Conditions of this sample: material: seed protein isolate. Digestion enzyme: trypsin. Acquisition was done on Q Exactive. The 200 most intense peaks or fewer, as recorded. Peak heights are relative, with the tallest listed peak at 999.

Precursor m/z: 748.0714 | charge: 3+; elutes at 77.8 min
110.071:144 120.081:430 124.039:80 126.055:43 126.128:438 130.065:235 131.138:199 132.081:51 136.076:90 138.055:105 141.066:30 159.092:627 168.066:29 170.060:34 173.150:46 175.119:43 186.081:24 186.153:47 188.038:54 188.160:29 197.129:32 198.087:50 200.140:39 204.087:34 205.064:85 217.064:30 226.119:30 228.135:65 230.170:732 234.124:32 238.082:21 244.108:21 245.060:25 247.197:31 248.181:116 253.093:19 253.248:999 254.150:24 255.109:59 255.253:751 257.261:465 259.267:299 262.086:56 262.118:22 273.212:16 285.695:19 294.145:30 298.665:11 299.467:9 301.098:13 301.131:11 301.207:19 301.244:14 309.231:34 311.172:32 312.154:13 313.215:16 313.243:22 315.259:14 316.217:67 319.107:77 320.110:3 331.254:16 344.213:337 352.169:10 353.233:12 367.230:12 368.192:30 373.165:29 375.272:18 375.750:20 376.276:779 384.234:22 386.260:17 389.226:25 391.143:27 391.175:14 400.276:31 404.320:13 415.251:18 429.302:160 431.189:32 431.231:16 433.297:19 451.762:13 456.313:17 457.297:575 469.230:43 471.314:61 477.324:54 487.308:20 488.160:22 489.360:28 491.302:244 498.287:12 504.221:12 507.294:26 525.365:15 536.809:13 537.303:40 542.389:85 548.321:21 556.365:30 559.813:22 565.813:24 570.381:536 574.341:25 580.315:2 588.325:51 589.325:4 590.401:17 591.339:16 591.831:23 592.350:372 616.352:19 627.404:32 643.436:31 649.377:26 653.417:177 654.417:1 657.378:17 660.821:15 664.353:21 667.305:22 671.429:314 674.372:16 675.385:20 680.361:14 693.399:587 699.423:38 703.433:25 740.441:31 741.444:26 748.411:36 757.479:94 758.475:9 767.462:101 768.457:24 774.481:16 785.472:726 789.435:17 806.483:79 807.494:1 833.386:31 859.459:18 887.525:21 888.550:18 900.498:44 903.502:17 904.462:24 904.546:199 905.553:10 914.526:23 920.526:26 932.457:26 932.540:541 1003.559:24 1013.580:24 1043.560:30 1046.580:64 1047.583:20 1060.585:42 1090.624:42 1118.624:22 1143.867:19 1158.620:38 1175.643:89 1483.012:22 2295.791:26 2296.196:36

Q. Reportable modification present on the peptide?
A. Yes, the peptide is modified: a TMT 6/10/11-plex tag on the N-terminus, oxidation on M9 and a TMT 6/10/11-plex tag on K15.

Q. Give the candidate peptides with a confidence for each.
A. (tmt)-NLLTNFWGM(ox)NLTTDK(tmt)
Confidence: very strong
Could also be: none in contention

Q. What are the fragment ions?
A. 120.08 = immonium F | 126.13 = tag reporter | 131.14 = tag reporter | 159.09 = immonium W | 200.14 = int. NL-CO | 205.06 = int. GM(ox) | 228.14 = int. NL | 230.17 = cleaved tag | 234.12 = int. NF-CO | 244.11 = int. WG | 262.09 = int. M(ox)N | 262.12 = int. NF | 316.22 = a1 | 319.11 = int. GM(ox)N | 320.11 = int. GM(ox)N isotope | 344.21 = b1 | 376.28 = y1 | 391.14 = int. WGM(ox) | 391.18 = int. FWG | 429.30 = a2 | 451.76 = y6-H2O++ | 457.30 = b2 | 491.30 = y2 | 542.39 = a3 | 570.38 = b3 | 574.34 = y3-H2O | 592.35 = y3 | 643.44 = a4 | 653.42 = b4-H2O | 654.42 = b4-H2O isotope | 671.43 = b4 | 675.39 = y4-H2O | 693.40 = y4 | 757.48 = a5 | 758.48 = a5 isotope | 767.46 = b5-H2O | 785.47 = b5 | 806.48 = y5 | 807.49 = y5 isotope | 903.50 = y6-NH3 | 904.55 = a6 | 905.55 = a6 isotope | 914.53 = b6-H2O | 920.53 = y6 | 932.54 = b6 | 1003.56 = y7-CH4SO | 1060.59 = y8-CH4SO | 1090.62 = a7 | 1118.62 = b7 | 1158.62 = b8-NH3 | 1175.64 = b8

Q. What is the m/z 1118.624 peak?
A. What appears at m/z 1118.624 is b7, namely the first 7 residues (NLLTNFW), charge 1+.